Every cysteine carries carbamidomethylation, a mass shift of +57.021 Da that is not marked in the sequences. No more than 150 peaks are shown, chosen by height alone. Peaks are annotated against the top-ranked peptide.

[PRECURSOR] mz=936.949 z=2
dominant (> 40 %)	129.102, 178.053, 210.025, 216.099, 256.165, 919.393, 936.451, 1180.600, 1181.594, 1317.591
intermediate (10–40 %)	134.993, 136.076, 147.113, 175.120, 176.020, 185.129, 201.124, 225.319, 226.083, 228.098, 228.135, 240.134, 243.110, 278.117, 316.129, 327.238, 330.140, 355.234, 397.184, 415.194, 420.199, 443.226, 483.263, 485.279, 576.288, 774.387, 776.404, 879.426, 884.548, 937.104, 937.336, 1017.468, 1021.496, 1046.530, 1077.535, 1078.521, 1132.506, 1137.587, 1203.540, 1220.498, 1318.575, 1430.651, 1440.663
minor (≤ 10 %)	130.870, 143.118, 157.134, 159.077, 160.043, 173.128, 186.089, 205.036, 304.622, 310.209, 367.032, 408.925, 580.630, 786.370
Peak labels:
175.120	y1
420.199	y4
576.288	y6
774.387	y8
1017.468	y10
1132.506	y11
1203.540	y12
1317.591	y13
1430.651	y14
216.099	b2
330.140	b3
443.226	b4
Hits:
1. NTNLINADENPTGVGMGR [99%]
Mods: none
Backbone bonds with an ion: 11 of 17
Protein match: GID complex subunit 1 (VID30, P53076)
Taxon: Saccharomyces cerevisiae
Observed mass: 1871.883 Da
Order taken from the database: N1-T2, E9-N10, P11-T12, G13-V14, G15-G17

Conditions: The study covers Chlamydomonas reinhardtii and Saccharomyces cerevisiae. Conditions of this sample: material: cell lysate; medium: full medium with 2% glucose; extract: GFP-Trap co-immunoprecipitation, on-bead tryptic digest. Enzyme used for proteolysis: trypsin. The spectra were recorded on Q Exactive HF. Where isotope peaks gave a fragment's charge, it was converted to its singly charged m/z.